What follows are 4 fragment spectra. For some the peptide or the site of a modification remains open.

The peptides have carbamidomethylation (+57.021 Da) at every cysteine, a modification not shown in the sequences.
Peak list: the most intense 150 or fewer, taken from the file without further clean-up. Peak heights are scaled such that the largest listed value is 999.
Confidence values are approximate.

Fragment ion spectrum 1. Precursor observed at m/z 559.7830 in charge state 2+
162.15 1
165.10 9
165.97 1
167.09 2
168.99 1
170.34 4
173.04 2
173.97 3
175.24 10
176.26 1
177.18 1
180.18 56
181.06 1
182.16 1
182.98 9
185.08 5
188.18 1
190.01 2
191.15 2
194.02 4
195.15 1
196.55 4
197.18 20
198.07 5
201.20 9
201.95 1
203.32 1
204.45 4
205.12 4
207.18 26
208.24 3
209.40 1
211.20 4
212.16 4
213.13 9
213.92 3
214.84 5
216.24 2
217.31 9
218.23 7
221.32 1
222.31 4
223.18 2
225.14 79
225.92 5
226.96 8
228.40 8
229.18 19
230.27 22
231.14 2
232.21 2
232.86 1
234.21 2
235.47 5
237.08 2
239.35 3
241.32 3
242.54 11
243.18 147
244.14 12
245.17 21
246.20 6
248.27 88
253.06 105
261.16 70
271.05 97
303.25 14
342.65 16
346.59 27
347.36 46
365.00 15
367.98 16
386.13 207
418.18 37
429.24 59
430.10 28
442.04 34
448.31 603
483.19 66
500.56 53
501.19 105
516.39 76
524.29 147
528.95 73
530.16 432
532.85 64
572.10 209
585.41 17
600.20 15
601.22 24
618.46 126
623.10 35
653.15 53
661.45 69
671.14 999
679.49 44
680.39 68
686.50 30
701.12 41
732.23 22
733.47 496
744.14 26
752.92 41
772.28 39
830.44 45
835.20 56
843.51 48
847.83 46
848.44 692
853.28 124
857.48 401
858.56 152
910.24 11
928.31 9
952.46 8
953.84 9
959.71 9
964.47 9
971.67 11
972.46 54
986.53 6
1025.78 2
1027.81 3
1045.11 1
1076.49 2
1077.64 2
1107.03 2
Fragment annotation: 248.27 -> y2, 347.36 -> y3, 448.31 -> y4, 618.46 -> y6, 733.47 -> y7, 848.44 -> y8, 271.05 -> b2, 386.13 -> b3, 501.19 -> b4, 572.10 -> b5, 671.14 -> b6, 772.28 -> b7, 972.46 -> b9, 230.27 -> y2-H2O, 830.44 -> y8-H2O, 253.06 -> b2-H2O, 483.19 -> b4-H2O, 653.15 -> b6-H2O, 853.28 -> b8-H2O, 243.18 -> a2, 843.51 -> a8
First choice: (+42.01)-DLDDAVTVTK
Match confidence: fairly confident
Formula: C47H79N11O20; Calculated mass: 1117.5503 Da; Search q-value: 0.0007

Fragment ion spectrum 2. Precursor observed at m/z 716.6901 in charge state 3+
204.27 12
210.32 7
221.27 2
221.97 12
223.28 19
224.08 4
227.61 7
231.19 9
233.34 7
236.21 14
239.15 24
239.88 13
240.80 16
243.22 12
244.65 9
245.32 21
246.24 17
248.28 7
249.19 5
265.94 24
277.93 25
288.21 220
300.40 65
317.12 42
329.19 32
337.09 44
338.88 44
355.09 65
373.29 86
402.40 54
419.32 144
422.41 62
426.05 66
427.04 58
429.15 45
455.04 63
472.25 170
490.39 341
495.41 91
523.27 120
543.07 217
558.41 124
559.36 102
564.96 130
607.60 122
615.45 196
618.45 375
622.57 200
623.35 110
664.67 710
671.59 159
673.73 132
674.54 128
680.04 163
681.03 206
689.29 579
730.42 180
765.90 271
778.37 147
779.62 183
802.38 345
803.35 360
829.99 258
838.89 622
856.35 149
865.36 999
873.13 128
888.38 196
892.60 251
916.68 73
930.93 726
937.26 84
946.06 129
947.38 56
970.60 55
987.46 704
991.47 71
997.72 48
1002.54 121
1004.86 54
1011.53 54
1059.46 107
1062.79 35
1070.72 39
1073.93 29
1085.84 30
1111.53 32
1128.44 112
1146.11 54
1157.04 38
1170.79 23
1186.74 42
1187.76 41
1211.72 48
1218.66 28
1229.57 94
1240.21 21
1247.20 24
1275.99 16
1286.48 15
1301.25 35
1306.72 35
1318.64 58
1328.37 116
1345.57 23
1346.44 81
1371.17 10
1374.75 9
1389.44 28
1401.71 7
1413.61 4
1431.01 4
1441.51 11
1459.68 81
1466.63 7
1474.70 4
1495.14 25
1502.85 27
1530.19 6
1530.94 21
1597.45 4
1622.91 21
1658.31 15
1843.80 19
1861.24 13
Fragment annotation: 288.21 -> y2, 419.32 -> y3, 490.39 -> y4, 618.45 -> y5, 689.29 -> y6, 802.38 -> y7, 1002.54 -> y9, 803.35 -> y16^2+, 838.89 -> y17^2+, 888.38 -> y18^2+, 946.06 -> y19^2+, 373.29 -> b3, 472.25 -> b4, 543.07 -> b5, 873.13 -> b9, 1346.44 -> b14, 673.73 -> b14^2+, 1459.68 -> b15, 730.42 -> b15^2+, 865.36 -> b18^2+, 930.93 -> b19^2+, 987.46 -> b20^2+, 680.04 -> y13-H2O^2+, 937.26 -> y19-H2O^2+, 355.09 -> b3-H2O, 1128.44 -> b12-H2O, 564.96 -> b12-H2O^2+, 1229.57 -> b13-H2O, 615.45 -> b13-H2O^2+, 664.67 -> b14-H2O^2+, 765.90 -> b16^2+ or y15-H2O^2+, 829.99 -> b17^2+ or y17-H2O^2+, 856.35 -> b9-NH3 or b18-H2O^2+
First choice: (+42.01)-TNDVAGDGTTTATVLAQAMIR
Match confidence: leaning

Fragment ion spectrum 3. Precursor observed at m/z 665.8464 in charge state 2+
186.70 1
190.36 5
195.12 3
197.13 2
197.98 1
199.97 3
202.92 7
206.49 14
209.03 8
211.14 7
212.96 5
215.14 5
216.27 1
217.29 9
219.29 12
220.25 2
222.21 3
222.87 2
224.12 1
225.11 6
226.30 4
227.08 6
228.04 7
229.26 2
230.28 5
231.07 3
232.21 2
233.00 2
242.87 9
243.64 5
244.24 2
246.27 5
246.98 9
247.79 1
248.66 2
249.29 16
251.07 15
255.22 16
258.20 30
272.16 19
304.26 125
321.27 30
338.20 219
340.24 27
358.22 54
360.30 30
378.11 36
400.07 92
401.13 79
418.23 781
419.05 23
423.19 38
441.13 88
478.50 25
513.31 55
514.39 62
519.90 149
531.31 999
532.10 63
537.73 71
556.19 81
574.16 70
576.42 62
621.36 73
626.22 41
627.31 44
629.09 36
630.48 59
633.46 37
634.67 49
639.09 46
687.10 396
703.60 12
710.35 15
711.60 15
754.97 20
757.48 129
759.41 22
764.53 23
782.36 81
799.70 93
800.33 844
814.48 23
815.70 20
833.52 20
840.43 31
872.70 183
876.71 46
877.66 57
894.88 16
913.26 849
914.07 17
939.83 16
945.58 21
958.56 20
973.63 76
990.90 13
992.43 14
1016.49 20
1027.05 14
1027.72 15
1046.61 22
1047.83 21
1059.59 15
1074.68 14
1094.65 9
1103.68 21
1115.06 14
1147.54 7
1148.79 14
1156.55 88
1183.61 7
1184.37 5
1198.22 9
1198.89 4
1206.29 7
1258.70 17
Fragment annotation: 304.26 -> y2, 418.23 -> y3, 531.31 -> y4, 757.48 -> y6, 872.70 -> y7, 973.63 -> y8, 358.22 -> b3, 574.16 -> b5, 687.10 -> b6, 800.33 -> b7, 913.26 -> b8, 1156.55 -> b10, 400.07 -> y3-H2O, 513.31 -> y4-H2O, 627.31 -> y5-NH3, 340.24 -> b3-H2O, 441.13 -> b4-H2O, 556.19 -> b5-H2O, 782.36 -> b7-H2O, 419.05 -> y3 isotope, 914.07 -> b8 isotope
First choice: (+27.99)-DLTTDLIINER
Match confidence: fairly confident
Formula: C56H95N15O22; Calculated mass: 1329.6776 Da; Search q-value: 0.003

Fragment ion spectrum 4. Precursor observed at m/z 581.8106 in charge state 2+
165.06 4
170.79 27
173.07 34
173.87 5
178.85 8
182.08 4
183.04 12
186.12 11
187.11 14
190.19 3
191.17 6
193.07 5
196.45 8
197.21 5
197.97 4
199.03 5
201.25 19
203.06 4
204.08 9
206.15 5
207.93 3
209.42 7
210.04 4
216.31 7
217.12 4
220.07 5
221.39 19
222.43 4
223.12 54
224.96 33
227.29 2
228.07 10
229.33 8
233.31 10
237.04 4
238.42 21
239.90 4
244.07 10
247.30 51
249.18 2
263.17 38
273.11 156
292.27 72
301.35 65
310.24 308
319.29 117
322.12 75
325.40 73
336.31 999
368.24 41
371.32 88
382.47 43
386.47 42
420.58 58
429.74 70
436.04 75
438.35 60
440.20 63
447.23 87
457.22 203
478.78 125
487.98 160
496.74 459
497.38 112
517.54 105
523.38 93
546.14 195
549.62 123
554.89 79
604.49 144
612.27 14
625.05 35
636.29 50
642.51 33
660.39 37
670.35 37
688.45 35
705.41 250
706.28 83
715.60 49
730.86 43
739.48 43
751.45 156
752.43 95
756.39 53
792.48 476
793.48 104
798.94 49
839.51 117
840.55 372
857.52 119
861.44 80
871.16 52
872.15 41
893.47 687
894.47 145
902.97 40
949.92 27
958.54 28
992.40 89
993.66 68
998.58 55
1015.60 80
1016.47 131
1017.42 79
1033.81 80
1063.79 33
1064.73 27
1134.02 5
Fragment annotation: 457.22 -> y5, 604.49 -> y6, 705.41 -> y7, 792.48 -> y8, 893.47 -> y9, 447.23 -> y9^2+, 992.40 -> y10, 496.74 -> y10^2+, 371.32 -> b4, 1016.47 -> b11, 487.98 -> y10-H2O^2+, 523.38 -> y11-H2O^2+, 998.58 -> b11-H2O, 793.48 -> y8 isotope, 894.47 -> y9 isotope, 1017.42 -> b11 isotope
First choice: VAVTSTM(+15.99)GPGVK
Match confidence: confident
Formula: C49H87N13O17S; Calculated mass: 1161.6064 Da; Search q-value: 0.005; Peptide ends: one end was not made by the enzyme

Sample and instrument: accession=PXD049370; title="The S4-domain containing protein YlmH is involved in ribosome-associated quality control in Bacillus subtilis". Sample species: Bacillus subtilis subsp. subtilis str. 168. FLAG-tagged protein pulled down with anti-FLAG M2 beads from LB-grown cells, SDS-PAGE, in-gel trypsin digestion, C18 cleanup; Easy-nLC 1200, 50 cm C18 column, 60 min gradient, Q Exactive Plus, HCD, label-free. Digestion protease: trypsin. The spectra were recorded on Q Exactive Plus. Expect fragment mass errors of up to 0.5 m/z.